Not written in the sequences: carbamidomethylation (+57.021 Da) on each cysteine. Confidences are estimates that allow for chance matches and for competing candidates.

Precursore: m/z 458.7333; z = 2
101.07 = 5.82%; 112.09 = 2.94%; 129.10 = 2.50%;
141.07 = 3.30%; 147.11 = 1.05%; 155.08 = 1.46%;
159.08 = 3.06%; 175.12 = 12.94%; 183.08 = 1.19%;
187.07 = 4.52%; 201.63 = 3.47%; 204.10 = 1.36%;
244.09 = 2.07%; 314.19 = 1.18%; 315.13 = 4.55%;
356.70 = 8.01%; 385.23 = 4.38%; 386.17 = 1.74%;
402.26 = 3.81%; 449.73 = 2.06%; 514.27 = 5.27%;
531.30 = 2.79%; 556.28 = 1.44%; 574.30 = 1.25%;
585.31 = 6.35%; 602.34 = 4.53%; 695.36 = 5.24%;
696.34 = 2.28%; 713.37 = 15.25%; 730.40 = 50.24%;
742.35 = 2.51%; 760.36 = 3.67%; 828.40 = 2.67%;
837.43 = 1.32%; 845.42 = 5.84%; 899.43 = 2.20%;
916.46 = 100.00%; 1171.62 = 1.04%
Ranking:
- ADQAEARR (99%)
Chemical formula: C35H61N15O14
Monoisotopic mass: 915.4522 Da
Precursor error: -0.2 ppm
Explained intensity: 89%
Protein: Large ribosomal subunit protein eL19 (Rpl19, P84099)
Species: Mus musculus
Measured neutral mass: 915.452 Da
Cleavage: one end was not made by the enzyme
Order taken from the database: A6-R7
Assignments:
101.07 → imm(Q)
112.09 → imm(R-NH3)
159.08 → a2+
175.12 → y1+
187.07 → b2+
244.09 → internal DQ
314.19 → y2-NH3+
315.13 → b3+
356.70 → y6-H2O++
385.23 → y3-NH3+
386.17 → b4+
402.26 → y3+
449.73 → prec-H2O++
514.27 → y4-NH3+
531.30 → y4+
585.31 → y5-NH3+
602.34 → y5+
713.37 → y6-NH3+
730.40 → y6+
742.35 → b7+
828.40 → y7-NH3+
845.42 → y7+
916.46 → prec+

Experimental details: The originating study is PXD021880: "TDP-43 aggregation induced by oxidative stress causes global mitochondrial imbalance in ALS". Sample source (organism): Mus musculus. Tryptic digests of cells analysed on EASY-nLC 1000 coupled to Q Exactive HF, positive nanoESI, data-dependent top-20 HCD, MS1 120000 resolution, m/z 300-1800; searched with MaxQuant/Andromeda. Protease: trypsin. The mass spectrometer used for acquisition was Q Exactive HF. Fragments with a clear isotope pattern were recalculated as singly charged ions.